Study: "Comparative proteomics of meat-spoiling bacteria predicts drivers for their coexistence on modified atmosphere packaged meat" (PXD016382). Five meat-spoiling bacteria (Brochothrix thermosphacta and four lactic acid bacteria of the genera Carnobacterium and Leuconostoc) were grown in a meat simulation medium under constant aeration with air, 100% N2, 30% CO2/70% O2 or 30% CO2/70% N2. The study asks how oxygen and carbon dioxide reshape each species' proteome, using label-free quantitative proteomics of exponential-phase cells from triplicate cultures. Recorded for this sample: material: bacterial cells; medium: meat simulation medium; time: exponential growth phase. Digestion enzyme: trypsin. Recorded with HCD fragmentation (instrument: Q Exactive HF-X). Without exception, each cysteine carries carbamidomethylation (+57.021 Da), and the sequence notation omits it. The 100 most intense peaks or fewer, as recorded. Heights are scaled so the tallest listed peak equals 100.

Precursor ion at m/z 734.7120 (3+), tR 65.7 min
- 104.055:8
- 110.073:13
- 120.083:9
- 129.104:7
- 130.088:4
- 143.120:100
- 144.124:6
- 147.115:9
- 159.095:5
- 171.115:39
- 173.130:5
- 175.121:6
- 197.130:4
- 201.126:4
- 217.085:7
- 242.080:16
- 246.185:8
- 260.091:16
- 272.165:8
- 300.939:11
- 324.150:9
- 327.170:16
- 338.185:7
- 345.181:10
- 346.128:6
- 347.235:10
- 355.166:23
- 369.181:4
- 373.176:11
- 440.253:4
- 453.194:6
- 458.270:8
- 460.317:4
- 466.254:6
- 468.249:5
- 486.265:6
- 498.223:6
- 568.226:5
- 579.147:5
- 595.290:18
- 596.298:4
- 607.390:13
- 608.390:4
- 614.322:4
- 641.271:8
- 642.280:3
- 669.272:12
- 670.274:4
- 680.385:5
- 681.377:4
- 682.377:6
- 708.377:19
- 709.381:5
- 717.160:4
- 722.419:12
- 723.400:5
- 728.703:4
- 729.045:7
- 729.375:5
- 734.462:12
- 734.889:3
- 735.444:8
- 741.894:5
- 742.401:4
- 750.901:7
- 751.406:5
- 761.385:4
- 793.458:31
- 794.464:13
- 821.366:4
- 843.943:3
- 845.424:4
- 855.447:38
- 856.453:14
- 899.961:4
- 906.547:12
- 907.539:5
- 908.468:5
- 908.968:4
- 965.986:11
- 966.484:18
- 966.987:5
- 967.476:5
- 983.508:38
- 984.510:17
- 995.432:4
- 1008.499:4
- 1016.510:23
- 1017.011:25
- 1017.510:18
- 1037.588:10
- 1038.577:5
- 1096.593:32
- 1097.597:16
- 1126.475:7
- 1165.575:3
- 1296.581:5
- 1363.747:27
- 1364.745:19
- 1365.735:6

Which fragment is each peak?
104.055  immonium M
110.073  immonium H
120.083  immonium F
129.104  y1-H2O
130.088  y1-NH3
143.120  a2
144.124  a2 isotope
147.115  y1
159.095  immonium W
171.115  b2
173.130  internal TV-CO
201.126  internal TV
217.085  internal TD
246.185  y2
272.165  b3
324.150  internal WH
327.170  internal PTQ
346.128  internal TDE
347.235  y3
369.181  b4-H2O
453.194  internal EWH
460.317  y4
498.223  b5-H2O
568.226  internal DEWH
607.390  y5
608.390  y5 isotope
682.377  y12 2+
722.419  y6
728.703  parent-H2O 3+
729.045  parent-NH3 3+
729.375  parent-NH3 3+ isotope
741.894  y13-H2O 2+
742.401  y13-H2O 2+ isotope
750.901  y13 2+
751.406  y13 2+ isotope
793.458  y7
794.464  y7 isotope
821.366  b7-H2O
843.943  y14 2+
899.961  y15-NH3 2+
906.547  y8
908.468  y15 2+
908.968  y15 2+ isotope
965.986  y16 2+
966.484  y16 2+ isotope
966.987  y16 2+ 2nd isotope
1016.510  y17 2+
1017.011  y17 2+ isotope
1017.510  y17 2+ 2nd isotope
1037.588  y9
1296.581  b11
1363.747  y12
1364.745  y12 isotope

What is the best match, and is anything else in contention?
GLTDEWHPTQMIADFLTVK (near certain, 99%)

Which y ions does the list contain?
y1, y2, y3, y4, y5, y6, y7, y8, y9, y12, y13, y14, y15, y16 and y17.

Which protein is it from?
Ornithine carbamoyltransferase (argF, A0AAW8R9Z6, Carnobacterium divergens), residues 130 to 148 (other genes whose proteins hold it: 1).

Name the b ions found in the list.
b2, b3 and b11.

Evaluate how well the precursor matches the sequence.
Theoretical m/z = 734.7015, thus error = +14.3 ppm.